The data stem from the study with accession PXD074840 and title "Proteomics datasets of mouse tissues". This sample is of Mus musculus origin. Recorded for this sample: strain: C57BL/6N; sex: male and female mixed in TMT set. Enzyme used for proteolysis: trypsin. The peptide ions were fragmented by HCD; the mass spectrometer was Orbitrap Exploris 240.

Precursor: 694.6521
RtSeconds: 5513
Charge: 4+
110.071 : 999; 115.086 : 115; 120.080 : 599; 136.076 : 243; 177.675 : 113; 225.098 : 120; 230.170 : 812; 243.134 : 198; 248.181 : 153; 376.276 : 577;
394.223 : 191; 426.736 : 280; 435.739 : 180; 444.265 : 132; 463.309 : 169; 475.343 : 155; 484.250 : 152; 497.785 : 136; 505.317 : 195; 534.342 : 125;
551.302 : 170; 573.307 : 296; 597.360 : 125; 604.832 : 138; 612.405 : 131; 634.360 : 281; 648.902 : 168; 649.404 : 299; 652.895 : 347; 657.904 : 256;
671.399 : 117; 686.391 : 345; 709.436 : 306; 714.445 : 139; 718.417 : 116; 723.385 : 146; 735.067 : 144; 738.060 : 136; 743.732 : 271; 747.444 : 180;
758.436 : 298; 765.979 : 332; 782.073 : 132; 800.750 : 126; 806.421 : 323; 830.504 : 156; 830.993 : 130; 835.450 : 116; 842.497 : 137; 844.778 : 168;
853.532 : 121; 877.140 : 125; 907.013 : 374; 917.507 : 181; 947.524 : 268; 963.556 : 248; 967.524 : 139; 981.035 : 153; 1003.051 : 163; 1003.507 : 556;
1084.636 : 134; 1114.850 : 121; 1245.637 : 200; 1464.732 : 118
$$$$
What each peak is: 376.28 y1 +K(+229.16); 505.32 y2 +E; 634.36 y3 +E; 747.44 y4 +I; 947.52 y6 +AE; 652.90 y7^2+ +K(+229.16); 709.44 y8^2+ +L; 765.98 y9^2+ +I; 830.50 y10^2+ +E; 444.27 b2 +(+229.16)-VD; 573.31 b3 +E; 686.39 b4 +L; 1003.51 b7 +TTD; 1245.64 b9 +LE; 230.17 intact tag
Hits:
1. (+229.16)-VDELTTDLEILK(+229.16)AEIEEK(+229.16), very high
Mods: a TMT 6/10/11-plex tag on the N-terminus, a TMT 6/10/11-plex tag on K12 and a TMT 6/10/11-plex tag on K18
Explained intensity: 34%
Cleavages seen: 13 of 17
Protein match: Dynactin subunit 1 (Dctn1, O08788)
Organism: Mus musculus
Order taken from the database: V1-D2, T5-D7, A13-E14
Probable second peptide in the scan: (+229.16)-YGTPEELK(+229.16)ELVDTAHSMGIVVLLDVVHSHASK(+229.16) (6+), giving 463.31 y2; 534.34 y3; 551.30 b3; 671.40 y4; 758.44 y5